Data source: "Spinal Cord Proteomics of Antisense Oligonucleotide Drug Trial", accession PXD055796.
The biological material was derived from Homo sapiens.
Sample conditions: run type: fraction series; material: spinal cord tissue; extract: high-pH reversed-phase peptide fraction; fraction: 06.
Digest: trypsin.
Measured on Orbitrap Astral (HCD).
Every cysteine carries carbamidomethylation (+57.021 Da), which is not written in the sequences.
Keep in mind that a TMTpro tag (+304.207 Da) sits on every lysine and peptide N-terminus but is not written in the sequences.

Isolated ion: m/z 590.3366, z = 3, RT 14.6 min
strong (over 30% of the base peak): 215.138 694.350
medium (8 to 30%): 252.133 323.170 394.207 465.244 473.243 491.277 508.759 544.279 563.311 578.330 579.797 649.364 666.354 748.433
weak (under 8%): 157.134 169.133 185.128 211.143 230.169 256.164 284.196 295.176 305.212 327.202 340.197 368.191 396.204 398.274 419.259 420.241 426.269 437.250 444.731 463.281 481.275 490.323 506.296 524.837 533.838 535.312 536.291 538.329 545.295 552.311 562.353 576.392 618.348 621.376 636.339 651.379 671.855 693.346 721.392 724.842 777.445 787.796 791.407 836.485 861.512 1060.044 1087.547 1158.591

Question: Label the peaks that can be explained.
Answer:
215.138  y2 +PV
419.259  b1 +N
506.296  b2 +S
563.311  b3 +G
694.350  b4 +M
791.407  b5 +P
1087.547  b9
1158.591  b10 +A
545.295  b3-18
535.312  a3
666.354  a4
157.134  int(AI-28)
185.128  int(AI)
211.143  int(LP)
252.133  int(PPG)
256.164  int(AAI)
284.196  int(IAV)
323.170  int(PPGA)
327.202  int(AAAI)
368.191  int(PGAAA)
394.207  int(PPGAA)
465.244  int(PPGAAA)
481.275  int(PGAAAI)
305.212  cleaved tag

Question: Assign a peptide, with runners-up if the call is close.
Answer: NSGMPPGAAAIAVLPV (99%)

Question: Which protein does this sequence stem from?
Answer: Dihydropteridine reductase (QDPR, P09417), residues 168 to 183.